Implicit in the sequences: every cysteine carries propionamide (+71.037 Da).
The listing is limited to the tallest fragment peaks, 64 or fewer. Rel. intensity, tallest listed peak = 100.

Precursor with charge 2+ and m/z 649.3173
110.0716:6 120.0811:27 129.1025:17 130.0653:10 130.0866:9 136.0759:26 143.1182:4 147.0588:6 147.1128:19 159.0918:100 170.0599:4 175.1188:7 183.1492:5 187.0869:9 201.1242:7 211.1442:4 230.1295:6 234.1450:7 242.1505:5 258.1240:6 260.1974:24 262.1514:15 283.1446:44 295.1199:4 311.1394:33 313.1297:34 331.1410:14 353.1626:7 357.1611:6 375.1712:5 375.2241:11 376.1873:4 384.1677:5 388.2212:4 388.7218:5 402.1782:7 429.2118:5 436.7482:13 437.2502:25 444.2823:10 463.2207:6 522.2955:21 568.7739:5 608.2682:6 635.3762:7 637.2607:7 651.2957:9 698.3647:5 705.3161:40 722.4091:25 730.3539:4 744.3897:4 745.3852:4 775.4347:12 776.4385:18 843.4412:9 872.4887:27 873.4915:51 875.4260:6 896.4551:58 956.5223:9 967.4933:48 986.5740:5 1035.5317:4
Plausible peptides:
- GSWACSIFDLK, 99%
Mods: only the fixed ones | Chemical formula: C59H88N14O17S | Theoretical neutral mass: 1296.6173 Da | Precursor mass error: +2.1 ppm | Share of listed intensity explained: 50% | Bonds covered: 8 of 10 | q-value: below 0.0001 | Protein's organism: Homo sapiens | Measured neutral mass: 1296.620 Da
Peak labels: 159.09 immonium W | 896.46 y7 | 967.49 y8 | 313.13 b3-H2O | 120.08 immonium F | 722.41 y6 | 260.20 y2 | 522.30 y4 | 147.11 y1 | 129.10 y1-H2O | 331.14 b3 | 375.22 y3 | 130.09 y1-NH3 | 635.38 y5 | 201.12 internal SI | 402.18 b4 | 357.16 internal CSI-H2O | 463.22 internal SIFD | 258.12 internal WA | 230.13 internal WA-CO | 384.17 b4-H2O | 375.17 internal CSI | 568.77 y9-NH3^2 | 376.19 internal IFD

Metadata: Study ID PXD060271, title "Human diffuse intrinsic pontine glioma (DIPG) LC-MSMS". Sample species: Homo sapiens. Digestion: trypsin. Mass spectrometer Q Exactive HF, fragmentation HCD.